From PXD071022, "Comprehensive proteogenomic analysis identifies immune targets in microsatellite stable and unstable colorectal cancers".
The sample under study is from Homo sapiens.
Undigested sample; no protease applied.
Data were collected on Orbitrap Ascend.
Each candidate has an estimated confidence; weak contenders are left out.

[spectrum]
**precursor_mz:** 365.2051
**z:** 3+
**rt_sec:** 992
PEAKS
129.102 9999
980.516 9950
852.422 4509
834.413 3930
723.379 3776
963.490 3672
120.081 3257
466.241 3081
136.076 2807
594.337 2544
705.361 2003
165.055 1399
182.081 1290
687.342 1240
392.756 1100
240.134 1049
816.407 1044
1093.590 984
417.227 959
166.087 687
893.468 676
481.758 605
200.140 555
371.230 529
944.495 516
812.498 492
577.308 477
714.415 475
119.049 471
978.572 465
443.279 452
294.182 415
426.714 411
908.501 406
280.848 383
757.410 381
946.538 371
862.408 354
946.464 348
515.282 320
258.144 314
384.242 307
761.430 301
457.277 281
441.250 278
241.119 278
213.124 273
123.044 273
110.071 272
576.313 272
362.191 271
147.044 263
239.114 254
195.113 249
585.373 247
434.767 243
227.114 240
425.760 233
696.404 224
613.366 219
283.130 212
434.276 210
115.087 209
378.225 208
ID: IKEEKSRGF - 0.99
Formula: C48H80N14O15
Calculated monoisotopic mass: 1092.5928 Da
Error: +0.7 ppm
Protein match: Nuclear speckle splicing regulatory protein 1 (NSRP1, Q9H0G5)
Residues: 209-217
Measured neutral mass: 1092.593 Da
Peak annotations:
y8 980.516
y7 852.422
y7-18 834.413
y6 723.379
y8-17 963.490
immonium F 120.081
y4 466.241
y5 594.337
internal-KE-18 240.134
y1 166.087
y8-18^2 481.758
b3 371.230
y5-17 577.308
y7^2 426.714
internal-KEEK 515.282
internal-KE 258.144
y6^2 362.191